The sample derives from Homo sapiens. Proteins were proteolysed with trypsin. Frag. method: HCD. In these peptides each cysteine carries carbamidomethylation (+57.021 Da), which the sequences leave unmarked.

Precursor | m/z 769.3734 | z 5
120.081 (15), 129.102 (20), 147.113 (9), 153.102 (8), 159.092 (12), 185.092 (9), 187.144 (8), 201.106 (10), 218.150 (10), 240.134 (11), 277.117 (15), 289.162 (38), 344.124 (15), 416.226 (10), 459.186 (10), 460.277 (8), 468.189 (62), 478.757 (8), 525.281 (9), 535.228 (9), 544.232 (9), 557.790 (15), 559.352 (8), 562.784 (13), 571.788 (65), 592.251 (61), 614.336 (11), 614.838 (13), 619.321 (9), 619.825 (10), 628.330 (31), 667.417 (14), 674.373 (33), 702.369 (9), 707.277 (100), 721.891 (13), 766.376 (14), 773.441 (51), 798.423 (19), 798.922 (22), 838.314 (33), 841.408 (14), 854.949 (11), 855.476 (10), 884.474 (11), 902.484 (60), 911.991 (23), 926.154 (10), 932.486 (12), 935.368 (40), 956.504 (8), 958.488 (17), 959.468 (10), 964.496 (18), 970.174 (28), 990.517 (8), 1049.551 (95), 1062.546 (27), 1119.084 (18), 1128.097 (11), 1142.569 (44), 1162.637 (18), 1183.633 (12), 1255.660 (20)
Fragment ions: 289.162 y2; 535.228 y4; 592.251 y5; 707.277 y6; 838.314 y7; 935.368 y8; 468.189 y8++; 841.408 b8; 798.423 b15++; 911.991 b17++; 1062.546 b19++; 1119.084 b20++; 970.174 b27+++; 459.186 y8-H2O++; 240.134 b3-H2O; 544.232 int. PASSSN; 159.092 immonium W; 798.922 b15++ 13C
Best match: GSLPDQKDLRLGSIDLNWDLKPASSSNPMDGMDNR
Estimated probability: 0.90
Modified residues: none; Calculated mass: 3841.8363 Da; Precursor mass error: -1.5 ppm; From protein: F-box only protein 42 (FBXO42, Q6P3S6); Protein positions: 487-521; Protein's organism: Homo sapiens; Measured neutral mass: 3841.831 Da
Likely co-fragmented peptide: PSIKLQSSDGEIFEVDVEIAK (3+, m/z 768.74): 147.113 y1; 185.092 b2; 218.150 y2; 460.277 y4; 667.417 b6; 674.373 y6; 773.441 y7; 902.484 y8; 956.504 b9; 1049.551 y9; 1142.569 b11; 1162.637 y10; 1255.660 b12